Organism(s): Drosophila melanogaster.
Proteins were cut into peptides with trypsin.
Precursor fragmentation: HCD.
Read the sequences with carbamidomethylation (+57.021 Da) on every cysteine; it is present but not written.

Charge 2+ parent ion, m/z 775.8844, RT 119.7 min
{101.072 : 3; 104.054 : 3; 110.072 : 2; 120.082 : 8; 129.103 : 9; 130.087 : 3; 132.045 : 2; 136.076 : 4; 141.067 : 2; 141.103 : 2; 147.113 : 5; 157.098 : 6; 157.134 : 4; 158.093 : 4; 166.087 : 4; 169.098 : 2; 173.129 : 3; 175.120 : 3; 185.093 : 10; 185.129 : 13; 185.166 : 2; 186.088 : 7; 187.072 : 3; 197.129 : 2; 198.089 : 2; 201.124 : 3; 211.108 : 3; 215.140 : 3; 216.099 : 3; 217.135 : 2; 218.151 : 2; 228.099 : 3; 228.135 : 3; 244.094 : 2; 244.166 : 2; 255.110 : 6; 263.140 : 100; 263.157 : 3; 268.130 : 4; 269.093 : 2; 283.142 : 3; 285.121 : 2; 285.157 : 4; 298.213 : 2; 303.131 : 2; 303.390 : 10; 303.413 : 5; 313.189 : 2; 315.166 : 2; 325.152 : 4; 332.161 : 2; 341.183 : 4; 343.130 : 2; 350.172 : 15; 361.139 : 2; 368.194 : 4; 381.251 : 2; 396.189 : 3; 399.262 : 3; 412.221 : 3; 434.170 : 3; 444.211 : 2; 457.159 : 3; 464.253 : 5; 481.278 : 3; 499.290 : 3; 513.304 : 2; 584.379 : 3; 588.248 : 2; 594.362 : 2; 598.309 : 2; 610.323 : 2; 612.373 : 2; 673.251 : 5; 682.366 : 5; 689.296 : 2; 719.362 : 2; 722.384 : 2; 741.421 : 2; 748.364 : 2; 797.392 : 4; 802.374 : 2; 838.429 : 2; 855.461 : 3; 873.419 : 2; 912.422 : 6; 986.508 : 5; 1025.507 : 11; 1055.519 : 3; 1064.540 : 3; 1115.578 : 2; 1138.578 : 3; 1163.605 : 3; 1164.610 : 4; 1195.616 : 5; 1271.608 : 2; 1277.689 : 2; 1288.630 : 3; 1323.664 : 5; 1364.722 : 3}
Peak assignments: 166.087 is y1 +F, 263.140 is y2 +P, 350.172 is y3 +S, 185.129 is b2 +IA, 298.213 is b3 +L, 399.262 is b4 +T, 513.304 is b6 +GG, 612.373 is b7 +V, 741.421 is b8 +E, 855.461 is b9 +N, 986.508 is b10 +M, 1288.630 is b13 +SQS, 332.161 is y3-18, 381.251 is b4-18, 594.362 is b7-18, 838.429 is b9-17, 1055.519 is b11-18, 1271.608 is b13-17, 157.134 is a2, 584.379 is a7, 129.103 is internal GV-28, 157.098 is internal GV, 185.093 is internal SP, 197.129 is internal LT-18, 198.089 is internal SQ-18, 215.140 is internal LT, 216.099 is internal SQ, 244.094 is internal EN, 285.121 is internal SQS-18, 303.131 is internal SQS, 315.166 is internal TGGV, 434.170 is internal MSQS, 101.072 is imm. Q, 104.054 is imm. M, 120.082 is imm. F
Best candidate: IALTGGVENMSQSPF [99%]
Modified residues: none | Elemental formula: C67H107N17O23S | Error: +6.2 ppm | Intensity explained: 51% | Cleavages seen: 11 of 14 | From protein: HL08109p (Acaa, Q9VL70) | Location: 115-129 | Termini: one end was not made by the enzyme